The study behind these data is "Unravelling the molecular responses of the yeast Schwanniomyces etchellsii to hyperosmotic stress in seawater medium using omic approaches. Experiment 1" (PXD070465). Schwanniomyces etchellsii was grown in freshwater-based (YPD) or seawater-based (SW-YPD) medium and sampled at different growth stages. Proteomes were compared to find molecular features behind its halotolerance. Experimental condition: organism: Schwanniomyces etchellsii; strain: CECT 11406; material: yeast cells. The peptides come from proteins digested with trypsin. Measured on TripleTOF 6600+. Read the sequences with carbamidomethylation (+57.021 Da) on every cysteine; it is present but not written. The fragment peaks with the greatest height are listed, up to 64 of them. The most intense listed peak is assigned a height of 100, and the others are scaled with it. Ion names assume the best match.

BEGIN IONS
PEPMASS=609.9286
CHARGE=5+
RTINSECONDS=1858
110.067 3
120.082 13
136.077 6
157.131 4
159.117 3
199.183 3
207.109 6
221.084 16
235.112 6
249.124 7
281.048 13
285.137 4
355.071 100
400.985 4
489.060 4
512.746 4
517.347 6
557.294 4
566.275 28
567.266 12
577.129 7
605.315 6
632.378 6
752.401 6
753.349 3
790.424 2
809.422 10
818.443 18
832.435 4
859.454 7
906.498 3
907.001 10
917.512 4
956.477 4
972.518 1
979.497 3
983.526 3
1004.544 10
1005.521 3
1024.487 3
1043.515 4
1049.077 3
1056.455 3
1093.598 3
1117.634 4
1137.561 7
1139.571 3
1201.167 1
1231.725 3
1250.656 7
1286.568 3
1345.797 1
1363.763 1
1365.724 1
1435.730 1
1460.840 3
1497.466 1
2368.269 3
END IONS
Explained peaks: 517.347 [y(4)], 632.378 [y(5)], 818.443 [y(7)], 917.512 [y(8)], 1004.544 [y(9)], 1117.634 [y(10)], 906.498 [y(16)^2], 566.275 [b(6)], 120.082 [imm. F]
Peptide: GHTGNVLSAIFHPQQDLIISVADDKTIR
Conf.: fairly high, 90%
Modifications: none | Calculated mass: 3044.6043 Da | Precursor error: +0.7 ppm | Matched intensity: 22% | Order not shown by the fragments: G1-V6, L7-H12, P13-I18, A22-D23, K25-R28